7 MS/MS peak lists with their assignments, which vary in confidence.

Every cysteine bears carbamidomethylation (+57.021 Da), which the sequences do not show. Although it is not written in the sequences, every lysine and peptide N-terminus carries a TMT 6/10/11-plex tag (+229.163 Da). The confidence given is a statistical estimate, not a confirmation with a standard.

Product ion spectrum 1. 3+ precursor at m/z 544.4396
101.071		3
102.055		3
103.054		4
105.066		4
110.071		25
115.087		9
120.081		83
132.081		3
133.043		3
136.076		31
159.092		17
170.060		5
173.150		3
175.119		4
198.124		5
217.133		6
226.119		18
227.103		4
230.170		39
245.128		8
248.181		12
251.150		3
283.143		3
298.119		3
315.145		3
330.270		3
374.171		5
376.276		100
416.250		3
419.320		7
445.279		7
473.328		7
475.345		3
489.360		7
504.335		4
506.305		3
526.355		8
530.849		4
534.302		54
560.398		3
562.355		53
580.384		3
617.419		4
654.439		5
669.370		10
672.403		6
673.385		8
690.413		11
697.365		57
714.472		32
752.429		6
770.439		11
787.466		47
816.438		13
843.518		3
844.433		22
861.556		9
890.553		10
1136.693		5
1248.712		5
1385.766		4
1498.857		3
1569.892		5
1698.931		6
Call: no reliable match

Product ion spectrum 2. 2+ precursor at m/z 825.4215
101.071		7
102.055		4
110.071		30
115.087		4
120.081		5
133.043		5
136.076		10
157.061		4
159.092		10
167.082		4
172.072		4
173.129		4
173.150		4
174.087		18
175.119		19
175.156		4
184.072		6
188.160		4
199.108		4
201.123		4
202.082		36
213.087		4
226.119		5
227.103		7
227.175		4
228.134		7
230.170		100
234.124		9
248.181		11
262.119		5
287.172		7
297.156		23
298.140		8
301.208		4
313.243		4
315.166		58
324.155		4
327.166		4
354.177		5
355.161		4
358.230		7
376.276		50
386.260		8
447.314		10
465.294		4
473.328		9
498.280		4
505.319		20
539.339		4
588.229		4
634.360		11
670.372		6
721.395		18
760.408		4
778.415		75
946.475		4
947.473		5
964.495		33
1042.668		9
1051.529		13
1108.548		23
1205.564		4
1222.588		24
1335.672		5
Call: no confident match

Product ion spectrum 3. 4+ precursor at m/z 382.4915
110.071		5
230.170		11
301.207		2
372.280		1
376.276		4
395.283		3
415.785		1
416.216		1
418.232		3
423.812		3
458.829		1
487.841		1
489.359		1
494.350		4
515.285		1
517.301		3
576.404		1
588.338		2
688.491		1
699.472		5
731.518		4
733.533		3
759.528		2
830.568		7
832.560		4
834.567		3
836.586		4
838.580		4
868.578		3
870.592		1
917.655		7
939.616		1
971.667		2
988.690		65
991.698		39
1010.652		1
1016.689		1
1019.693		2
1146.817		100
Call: not identified

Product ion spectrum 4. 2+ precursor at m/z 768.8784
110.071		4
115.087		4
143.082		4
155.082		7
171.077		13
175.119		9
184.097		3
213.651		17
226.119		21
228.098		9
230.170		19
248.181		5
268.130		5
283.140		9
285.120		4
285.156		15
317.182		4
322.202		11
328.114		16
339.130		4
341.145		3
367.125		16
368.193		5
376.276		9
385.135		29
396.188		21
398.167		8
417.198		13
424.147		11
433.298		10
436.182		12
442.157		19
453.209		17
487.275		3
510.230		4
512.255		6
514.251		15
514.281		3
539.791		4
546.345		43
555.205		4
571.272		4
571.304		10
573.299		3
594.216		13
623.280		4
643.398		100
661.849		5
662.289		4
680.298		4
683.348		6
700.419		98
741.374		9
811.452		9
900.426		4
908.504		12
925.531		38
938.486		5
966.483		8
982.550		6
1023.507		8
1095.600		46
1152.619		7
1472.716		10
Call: not identified

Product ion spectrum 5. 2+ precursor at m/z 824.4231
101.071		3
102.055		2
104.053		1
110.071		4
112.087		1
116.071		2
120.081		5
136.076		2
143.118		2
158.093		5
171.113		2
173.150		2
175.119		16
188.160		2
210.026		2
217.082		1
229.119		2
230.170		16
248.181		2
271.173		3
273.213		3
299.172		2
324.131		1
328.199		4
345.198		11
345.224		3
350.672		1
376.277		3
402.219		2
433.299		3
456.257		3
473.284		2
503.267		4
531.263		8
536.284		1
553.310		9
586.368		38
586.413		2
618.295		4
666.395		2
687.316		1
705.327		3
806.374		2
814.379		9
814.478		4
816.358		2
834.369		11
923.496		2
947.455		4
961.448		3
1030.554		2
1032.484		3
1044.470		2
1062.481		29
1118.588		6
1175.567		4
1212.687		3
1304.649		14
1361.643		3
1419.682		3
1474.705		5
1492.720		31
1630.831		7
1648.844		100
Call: unknown

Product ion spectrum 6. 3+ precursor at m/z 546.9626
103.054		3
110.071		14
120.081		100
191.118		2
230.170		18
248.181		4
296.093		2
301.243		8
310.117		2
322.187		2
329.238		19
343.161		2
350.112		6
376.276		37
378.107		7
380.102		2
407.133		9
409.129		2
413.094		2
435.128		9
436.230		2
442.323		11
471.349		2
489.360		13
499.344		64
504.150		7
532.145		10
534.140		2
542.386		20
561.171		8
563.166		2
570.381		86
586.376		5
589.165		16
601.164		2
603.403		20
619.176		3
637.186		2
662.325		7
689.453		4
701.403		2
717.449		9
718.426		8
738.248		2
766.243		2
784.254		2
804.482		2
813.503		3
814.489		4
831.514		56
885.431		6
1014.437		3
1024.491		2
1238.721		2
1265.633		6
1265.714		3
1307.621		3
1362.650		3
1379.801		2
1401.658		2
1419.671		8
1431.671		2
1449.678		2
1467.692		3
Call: no confident match

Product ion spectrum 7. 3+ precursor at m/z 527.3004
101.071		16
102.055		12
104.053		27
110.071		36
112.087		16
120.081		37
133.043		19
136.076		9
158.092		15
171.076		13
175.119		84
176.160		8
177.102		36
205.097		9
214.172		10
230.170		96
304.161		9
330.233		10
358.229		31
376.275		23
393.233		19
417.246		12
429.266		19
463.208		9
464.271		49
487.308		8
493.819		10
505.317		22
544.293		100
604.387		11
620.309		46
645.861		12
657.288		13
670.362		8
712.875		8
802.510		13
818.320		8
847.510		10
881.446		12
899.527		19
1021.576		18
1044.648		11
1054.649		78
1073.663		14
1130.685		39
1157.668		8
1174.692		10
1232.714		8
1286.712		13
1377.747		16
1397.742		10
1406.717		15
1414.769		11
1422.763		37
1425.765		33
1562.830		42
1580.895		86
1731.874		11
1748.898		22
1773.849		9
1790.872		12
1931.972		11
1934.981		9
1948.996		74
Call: MKESSPLSSR
Confidence: tentative
What each peak is: 230.170 = cleaved tag; 175.119 = y1; 104.053 = imm. M; 1021.576 = b5; 112.087 = imm. R-NH3; 158.092 = y1-NH3; 102.055 = imm. E; 847.510 = b3

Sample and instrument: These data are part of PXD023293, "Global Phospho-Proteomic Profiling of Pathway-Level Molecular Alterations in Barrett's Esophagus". The sample was sourced from Homo sapiens. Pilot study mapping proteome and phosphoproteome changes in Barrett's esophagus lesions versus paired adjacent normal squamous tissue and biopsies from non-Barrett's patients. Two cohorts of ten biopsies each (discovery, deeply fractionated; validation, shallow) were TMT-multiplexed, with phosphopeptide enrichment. Proteolysis was carried out with trypsin. Spectra were acquired on Q Exactive HF-X. Charge deconvolution was applied to those fragments whose charge was readable.